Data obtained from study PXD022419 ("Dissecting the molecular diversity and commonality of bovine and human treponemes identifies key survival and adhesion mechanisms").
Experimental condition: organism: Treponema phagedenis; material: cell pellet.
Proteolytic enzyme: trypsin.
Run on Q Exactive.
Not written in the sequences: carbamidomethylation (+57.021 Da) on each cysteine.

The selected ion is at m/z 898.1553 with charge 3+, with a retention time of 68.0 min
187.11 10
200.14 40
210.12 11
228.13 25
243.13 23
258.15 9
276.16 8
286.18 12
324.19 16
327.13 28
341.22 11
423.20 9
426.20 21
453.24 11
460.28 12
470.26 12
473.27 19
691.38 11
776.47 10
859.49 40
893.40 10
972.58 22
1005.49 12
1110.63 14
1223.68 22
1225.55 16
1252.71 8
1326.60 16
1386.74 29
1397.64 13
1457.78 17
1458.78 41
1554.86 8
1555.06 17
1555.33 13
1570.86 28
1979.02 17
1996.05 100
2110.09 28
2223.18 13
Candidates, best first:
1. QVLELNPNDVLAYNHLGTIQALEK, 0.90
PTMs: none; Theoretical neutral mass: 2691.4232 Da; Matched intensity: 71%; Bond coverage: 13 of 23; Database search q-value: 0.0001; Neutral mass: 2691.444 Da
Peak identities:
187.11 10 ?
200.14 40 a2
210.12 11 b2-H2O
228.13 25 b2
243.13 23 internal LE
258.15 9 y2-H2O
276.16 8 y2
286.18 12 ?
324.19 16 b3-NH3
327.13 28 internal PND
341.22 11 b3
423.20 9 ?
426.20 21 internal PNDV
453.24 11 b4-NH3
460.28 12 y4
470.26 12 b4
473.27 19 ?
691.38 11 ?
776.47 10 ?
859.49 40 y8
893.40 10 ?
972.58 22 y9
1005.49 12 b9-H2O
1110.63 14 ?
1223.68 22 y11
1225.55 16 ?
1252.71 8 ?
1326.60 16 ?
1386.74 29 y12
1397.64 13 ?
1457.78 17 y13
1458.78 41 ?
1554.86 8 ?
1555.06 17 ?
1555.33 13 ?
1570.86 28 y14
1979.02 17 y18-NH3
1996.05 100 y18
2110.09 28 y19
2223.18 13 y20